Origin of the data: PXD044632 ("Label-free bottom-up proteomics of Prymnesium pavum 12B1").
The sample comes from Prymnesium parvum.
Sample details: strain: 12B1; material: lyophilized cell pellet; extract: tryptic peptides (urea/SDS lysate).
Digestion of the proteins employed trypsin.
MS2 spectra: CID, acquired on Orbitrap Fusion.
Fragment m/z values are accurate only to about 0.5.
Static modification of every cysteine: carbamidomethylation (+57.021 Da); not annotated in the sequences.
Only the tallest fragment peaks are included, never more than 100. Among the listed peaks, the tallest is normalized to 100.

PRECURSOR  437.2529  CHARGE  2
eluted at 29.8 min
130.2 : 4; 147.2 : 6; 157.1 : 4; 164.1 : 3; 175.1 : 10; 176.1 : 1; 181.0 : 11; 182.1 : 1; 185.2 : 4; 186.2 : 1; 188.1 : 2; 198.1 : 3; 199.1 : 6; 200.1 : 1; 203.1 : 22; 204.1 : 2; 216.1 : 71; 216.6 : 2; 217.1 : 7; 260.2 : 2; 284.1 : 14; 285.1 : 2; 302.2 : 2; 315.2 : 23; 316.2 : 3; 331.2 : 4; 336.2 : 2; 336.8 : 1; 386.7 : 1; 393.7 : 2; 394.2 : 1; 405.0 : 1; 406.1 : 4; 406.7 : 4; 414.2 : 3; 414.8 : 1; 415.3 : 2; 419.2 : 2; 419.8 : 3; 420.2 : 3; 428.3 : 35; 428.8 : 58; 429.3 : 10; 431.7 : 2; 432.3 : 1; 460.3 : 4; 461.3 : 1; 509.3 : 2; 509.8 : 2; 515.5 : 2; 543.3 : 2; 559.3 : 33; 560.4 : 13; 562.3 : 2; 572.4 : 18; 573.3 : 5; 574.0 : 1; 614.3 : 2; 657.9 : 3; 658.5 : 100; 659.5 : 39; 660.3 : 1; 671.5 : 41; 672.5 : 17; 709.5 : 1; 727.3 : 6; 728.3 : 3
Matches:
1. SQVVEAIK | firm
Modified residues: none
Chemical formula: C38H68N10O13
Theoretical neutral mass: 872.4967 Da
Precursor mass error: -6.3 ppm
Matched intensity: 55%
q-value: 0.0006
From protein: ABC transporter domain-containing protein (AB1Y20_005877, A0AB34J0P1)
Residues: 326-333
Protein's organism: Prymnesium parvum
Measured neutral mass: 872.491 Da
Fragment assignments: 130.2 -> y1-NH3 | 147.2 -> y1 | 198.1 -> b2-H2O | 199.1 -> b2-NH3 | 216.1 -> b2 | 260.2 -> y2 | 315.2 -> b3 | 331.2 -> y3 | 414.2 -> b4 | 428.3 -> precursor-H2O++ | 460.3 -> y4 | 461.3 -> y4 13C | 559.3 -> y5 | 560.4 -> y5 13C | 658.5 -> y6 | 659.5 -> y6 13C | 727.3 -> b7 | 728.3 -> b7 13C